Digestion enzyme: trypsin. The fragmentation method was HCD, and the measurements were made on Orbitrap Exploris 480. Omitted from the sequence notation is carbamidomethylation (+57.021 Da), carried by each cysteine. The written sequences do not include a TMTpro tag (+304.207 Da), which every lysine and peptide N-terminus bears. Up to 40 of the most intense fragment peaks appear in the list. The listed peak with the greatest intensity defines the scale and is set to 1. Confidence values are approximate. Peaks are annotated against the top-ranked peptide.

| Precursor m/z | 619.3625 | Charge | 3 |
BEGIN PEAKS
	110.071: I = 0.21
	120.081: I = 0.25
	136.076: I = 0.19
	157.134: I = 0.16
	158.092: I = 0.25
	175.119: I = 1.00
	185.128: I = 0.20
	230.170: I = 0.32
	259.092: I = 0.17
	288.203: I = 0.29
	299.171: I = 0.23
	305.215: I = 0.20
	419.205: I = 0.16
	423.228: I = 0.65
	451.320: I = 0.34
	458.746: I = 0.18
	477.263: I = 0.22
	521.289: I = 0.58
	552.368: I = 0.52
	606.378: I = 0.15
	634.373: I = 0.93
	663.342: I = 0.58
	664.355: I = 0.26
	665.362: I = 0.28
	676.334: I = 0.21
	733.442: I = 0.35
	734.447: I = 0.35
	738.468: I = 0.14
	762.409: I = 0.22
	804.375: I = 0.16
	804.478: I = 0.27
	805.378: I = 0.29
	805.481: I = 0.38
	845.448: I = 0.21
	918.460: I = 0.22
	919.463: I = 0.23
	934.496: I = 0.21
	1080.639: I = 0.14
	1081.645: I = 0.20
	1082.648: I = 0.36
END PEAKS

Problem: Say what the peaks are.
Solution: cleaved tag (305.22); y1 (451.32); b2 (477.26); y2 (552.37); b3 (663.34); y4 (738.47); b4 (762.41); b5-H2O (845.45); b6 (934.50)

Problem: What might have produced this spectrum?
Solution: GDWVTALASVTK [99%]
Likely also present: SELVAMLEEEELR, 3+, precursor 618.00. Ions: y1 (175.12); y2 (288.20); b2 (521.29); b3 (634.37); b4 (733.44); y6 (804.38); b5 (804.48)